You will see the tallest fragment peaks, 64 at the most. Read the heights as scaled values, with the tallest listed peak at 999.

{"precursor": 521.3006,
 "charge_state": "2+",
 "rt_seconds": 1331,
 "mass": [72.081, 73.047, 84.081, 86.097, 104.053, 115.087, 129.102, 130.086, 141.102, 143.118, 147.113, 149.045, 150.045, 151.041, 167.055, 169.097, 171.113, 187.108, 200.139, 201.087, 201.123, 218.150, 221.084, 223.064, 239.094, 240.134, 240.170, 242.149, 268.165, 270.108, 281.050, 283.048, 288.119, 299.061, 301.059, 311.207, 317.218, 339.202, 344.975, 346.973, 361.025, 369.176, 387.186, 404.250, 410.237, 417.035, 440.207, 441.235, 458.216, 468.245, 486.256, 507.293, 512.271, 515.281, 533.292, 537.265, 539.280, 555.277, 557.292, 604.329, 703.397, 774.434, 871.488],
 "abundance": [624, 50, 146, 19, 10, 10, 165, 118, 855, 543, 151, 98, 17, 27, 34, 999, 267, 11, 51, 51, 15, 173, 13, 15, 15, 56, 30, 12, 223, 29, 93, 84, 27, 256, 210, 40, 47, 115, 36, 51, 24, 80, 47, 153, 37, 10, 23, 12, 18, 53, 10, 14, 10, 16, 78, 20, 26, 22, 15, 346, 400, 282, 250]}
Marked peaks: 147.113 -> y1 | 218.150 -> y2 | 317.218 -> y3 | 404.250 -> y4 | 533.292 -> y5 | 604.329 -> y6 | 703.397 -> y7 | 774.434 -> y8 | 871.488 -> y9 | 171.113 -> b2 | 268.165 -> b3 | 339.202 -> b4 | 129.102 -> y1-18 | 130.086 -> y1-17 | 200.139 -> y2-18 | 201.123 -> y2-17 | 515.281 -> y5-18 | 143.118 -> a2 | 240.170 -> a3 | 311.207 -> a4 | 141.102 -> int. AP-28 | 169.097 -> int. AP | 187.108 -> int. SV | 201.087 -> int. AE | 240.134 -> int. APA | 242.149 -> int. AVA | 270.108 -> int. AES-18 | 288.119 -> int. AES | 387.186 -> int. VAES | 468.245 -> int. PAVAE | 555.277 -> int. PAVAES | 72.081 -> imm. V | 84.081 -> imm. K-17
Proposed peptide: VAPAVAESVAK - firm
Mods: none
Elemental formula: C46H80N12O15
Monoisotopic mass: 1040.5866 Da
Intensity explained: 83%
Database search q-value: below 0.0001
Protein's organism: Priestia megaterium

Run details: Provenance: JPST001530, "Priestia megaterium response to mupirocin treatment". The origin of the sample is Priestia megaterium NBRC 15308 = ATCC 14581. Experimental condition: strain: NBRC 15308 (ATCC 14581). For digestion, trypsin was used. The instrument was Q Exactive.